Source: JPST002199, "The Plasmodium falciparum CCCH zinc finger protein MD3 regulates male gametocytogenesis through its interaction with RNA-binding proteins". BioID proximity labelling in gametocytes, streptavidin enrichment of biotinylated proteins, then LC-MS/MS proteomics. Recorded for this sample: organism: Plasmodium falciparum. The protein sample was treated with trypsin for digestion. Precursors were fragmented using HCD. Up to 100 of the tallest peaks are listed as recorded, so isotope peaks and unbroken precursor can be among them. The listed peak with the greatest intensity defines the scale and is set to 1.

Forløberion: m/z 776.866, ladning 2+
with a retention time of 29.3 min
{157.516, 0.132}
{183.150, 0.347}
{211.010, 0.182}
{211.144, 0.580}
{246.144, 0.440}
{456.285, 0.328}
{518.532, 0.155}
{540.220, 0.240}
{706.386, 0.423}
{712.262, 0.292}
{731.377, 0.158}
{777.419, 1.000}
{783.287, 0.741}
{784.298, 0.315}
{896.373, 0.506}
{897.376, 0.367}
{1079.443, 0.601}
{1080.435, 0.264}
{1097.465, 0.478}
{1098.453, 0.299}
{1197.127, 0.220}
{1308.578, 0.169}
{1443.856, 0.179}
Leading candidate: TDHNEDAIGGSPLLN, fairly confident
Modified residues: none; Formula: C64H101N19O26; Monoisotopic mass: 1551.7165 Da; Explained intensity: 58%; Backbone bonds with an ion: 5 of 14; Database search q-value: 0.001; Measured neutral mass: 1551.717 Da; Termini: one end was not made by the enzyme; Order not fixed by the main ion series: T1-D6, G9-S11, P12-L13, L14-N15
Labelled peaks:
183.15  int PL-CO
211.14  int PL
246.14  y2
456.29  y4
540.22  b11-H2O(2+)
712.26  b6
783.29  b7
896.37  b8
897.38  b8 13C
1079.44  b11-H2O
1097.47  b11